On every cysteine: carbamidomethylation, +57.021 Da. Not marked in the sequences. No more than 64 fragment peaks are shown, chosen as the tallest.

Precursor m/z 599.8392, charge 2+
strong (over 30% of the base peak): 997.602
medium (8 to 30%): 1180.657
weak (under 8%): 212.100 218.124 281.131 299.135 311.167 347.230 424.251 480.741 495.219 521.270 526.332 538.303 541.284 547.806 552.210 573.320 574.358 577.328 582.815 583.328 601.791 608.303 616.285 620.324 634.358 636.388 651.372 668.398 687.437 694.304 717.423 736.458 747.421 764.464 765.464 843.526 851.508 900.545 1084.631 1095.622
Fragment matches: 347.230 (y3 +ISK), 574.358 (y5 +NL), 687.437 (y6 +I), 843.526 (y8 +GV), 900.545 (y9 +G), 997.602 (y10 +P), 1084.631 (y11 +S), 299.135 (b3 +NSP), 495.219 (b6-NH3), 608.303 (b7-NH3), 424.251 (int(PGGVI))
Ranking:
* NSPGGVINLISK: low
* NSPGGVINLLSK: low
Precursor neutral mass: 1197.664 Da

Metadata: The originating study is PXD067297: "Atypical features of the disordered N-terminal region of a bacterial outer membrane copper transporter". Organism: Caulobacter vibrioides NA1000. Recorded for this sample: strain: NA1000; medium: PYE. Proteolytic enzyme: trypsin. Instrument: timsTOF Pro.